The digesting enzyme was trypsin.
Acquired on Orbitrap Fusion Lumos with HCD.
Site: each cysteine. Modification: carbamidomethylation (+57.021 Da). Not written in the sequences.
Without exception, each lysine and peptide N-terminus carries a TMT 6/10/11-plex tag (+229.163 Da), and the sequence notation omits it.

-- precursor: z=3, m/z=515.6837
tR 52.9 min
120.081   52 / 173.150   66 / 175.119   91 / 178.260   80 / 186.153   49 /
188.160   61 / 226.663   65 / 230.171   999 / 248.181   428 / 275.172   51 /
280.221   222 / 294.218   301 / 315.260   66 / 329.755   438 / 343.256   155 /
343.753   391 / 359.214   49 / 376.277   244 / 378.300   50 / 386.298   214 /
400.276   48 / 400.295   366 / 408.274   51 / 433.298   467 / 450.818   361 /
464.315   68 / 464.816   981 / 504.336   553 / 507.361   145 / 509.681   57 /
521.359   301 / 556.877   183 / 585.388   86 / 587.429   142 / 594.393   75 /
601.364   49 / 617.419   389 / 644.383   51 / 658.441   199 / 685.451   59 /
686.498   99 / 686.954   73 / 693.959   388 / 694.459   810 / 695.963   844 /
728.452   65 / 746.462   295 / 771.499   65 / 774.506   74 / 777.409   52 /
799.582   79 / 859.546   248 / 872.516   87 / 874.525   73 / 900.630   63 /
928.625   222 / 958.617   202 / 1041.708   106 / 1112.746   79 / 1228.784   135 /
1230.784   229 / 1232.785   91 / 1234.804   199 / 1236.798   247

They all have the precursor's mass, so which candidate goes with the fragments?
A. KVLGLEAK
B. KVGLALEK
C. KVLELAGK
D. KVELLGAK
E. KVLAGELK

C: KVLELAGK. In terms of matched b and y ions, the counts are 11 for A, 9 for B, 20 for C, 15 for D and 12 for E.

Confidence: almost certain
Peak identities: {"230.171": "tag ion", "294.218": "b1++", "343.753": "b2++", "376.277": "y1", "400.295": "b3++", "433.298": "y2", "464.816": "b4++", "504.336": "y3", "509.681": "prec-H2O+++", "521.359": "b5++", "556.877": "b6++", "585.388": "b7++", "587.429": "b1", "617.419": "y4", "686.498": "b2", "728.452": "y5-H2O", "746.462": "y5", "799.582": "b3", "859.546": "y6", "900.630": "a4", "928.625": "b4", "958.617": "y7", "1041.708": "b5", "1112.746": "b6"}